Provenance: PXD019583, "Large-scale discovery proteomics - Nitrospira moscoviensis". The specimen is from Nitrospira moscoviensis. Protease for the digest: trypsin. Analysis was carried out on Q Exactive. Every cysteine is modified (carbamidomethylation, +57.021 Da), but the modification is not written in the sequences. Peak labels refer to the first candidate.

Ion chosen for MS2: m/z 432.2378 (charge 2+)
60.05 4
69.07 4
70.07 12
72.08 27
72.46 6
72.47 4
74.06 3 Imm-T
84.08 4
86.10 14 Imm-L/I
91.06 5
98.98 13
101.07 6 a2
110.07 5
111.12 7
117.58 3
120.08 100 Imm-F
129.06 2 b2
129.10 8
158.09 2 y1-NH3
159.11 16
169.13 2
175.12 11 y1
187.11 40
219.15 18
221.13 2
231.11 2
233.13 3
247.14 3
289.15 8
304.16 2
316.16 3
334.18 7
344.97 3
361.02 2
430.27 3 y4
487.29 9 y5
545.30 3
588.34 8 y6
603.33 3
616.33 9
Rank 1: GAFTGAIAR (prob. 50%); GAFTGALAR (prob. 50%)
These differ only by I and L, which have the same mass.
Observed mass: 862.461 Da